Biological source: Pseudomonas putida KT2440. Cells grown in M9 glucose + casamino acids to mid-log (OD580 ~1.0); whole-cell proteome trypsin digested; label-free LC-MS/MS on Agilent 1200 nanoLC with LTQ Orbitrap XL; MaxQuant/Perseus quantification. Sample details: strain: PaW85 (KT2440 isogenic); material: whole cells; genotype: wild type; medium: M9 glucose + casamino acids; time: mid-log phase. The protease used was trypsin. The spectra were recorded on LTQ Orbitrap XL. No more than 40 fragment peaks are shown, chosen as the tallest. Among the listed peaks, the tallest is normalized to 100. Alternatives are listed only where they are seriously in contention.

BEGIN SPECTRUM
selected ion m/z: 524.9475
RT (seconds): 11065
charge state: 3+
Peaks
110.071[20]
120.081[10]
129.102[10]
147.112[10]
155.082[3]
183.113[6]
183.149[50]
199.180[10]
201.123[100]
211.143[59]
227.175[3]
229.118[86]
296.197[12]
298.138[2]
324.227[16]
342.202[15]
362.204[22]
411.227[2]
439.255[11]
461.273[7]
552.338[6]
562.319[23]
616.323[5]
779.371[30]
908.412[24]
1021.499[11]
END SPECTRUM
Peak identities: 147.112 -> y1, 362.204 -> y3, 461.273 -> y4, 562.319 -> y5, 779.371 -> y7, 908.412 -> y8, 1021.499 -> y9, 616.323 -> y11++, 229.118 -> b2, 342.202 -> b3, 439.255 -> b4, 552.338 -> b5, 129.102 -> y1-H2O, 201.123 -> a2, 183.149 -> internal LP-CO, 199.180 -> internal LL-CO, 211.143 -> internal LP, 227.175 -> internal LL, 324.227 -> internal LLP
What it could be:
* DLLPLIEGC[Carbamidomethyl]TVNTK - 0.99
Mods: carbamidomethylation on C9
Molecular formula: C68H117N17O23S
Precursor error: -1.4 ppm
Share of listed intensity explained: 90%
Protein: ATP-dependent protease ATPase subunit HslU (hslU, Q88D27)
Location: 280-293
Taxon: Pseudomonas putida
Precursor neutral mass: 1571.821 Da